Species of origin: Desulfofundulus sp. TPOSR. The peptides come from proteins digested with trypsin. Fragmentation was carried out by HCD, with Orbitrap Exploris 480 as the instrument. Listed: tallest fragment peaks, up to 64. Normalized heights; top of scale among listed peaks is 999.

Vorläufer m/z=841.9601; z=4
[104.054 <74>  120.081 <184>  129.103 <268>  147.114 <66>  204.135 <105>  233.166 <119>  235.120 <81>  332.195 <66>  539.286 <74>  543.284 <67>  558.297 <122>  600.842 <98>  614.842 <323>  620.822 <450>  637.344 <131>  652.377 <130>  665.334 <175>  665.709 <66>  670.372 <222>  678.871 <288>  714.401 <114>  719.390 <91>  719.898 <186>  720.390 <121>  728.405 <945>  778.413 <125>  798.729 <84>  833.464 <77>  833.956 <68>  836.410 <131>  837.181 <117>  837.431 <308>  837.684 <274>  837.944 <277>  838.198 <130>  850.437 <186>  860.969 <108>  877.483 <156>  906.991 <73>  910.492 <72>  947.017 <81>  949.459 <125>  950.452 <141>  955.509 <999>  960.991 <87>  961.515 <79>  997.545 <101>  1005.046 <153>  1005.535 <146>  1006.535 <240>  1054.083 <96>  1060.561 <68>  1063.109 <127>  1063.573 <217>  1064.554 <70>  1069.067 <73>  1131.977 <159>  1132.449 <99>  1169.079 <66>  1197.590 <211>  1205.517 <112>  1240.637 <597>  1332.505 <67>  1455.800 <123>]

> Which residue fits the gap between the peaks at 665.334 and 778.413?
Between the peaks lies a gap of 113.079, matching leucine or isoleucine (L/I), for which the residue mass is 113.084.

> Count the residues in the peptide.
32 residues in total.

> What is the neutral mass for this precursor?
A neutral mass of 3363.811 Da follows from (m/z − 1.00728) × 4.

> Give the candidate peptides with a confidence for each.
KGIEDAKKNMIQVPLSGTTIPHEVIGEFGAGK
Conf.: 0.99

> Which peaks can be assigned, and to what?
{"104.054": "imm. M", "120.081": "imm. F", "129.103": "y1-H2O", "147.114": "y1", "204.135": "y2", "235.120": "int PH", "332.195": "y4", "543.284": "b5", "558.297": "b10++", "614.842": "b11++", "620.822": "y12++", "637.344": "y19+++", "665.334": "y7", "670.372": "y20+++", "678.871": "b12++", "719.390": "b13-H2O++", "719.898": "b13-NH3++", "728.405": "b13++", "778.413": "y8", "833.464": "b15++", "837.684": "precursor-NH3++++", "850.437": "y17++", "877.483": "y9", "906.991": "y18++", "947.017": "b18-H2O++", "955.509": "y19++", "997.545": "b19-H2O++", "1005.046": "y20++", "1006.535": "y10", "1054.083": "b20-H2O++", "1060.561": "y30+++", "1063.109": "b20++", "1069.067": "y21++", "1240.637": "y12", "1455.800": "b13"}

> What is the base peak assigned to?
What appears at m/z 955.509 is y19++, namely the last 19 residues (PLSGTTIPHEVIGEFGAGK), charge 2+.

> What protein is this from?
Small ribosomal subunit protein uS5 (rpsE, A0A6N7ILV8, Desulfofundulus thermobenzoicus), residues 62 to 93; it is shared, with other genes numbering 1.

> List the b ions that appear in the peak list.
b5, b10, b11, b12, b13, b15 and b20.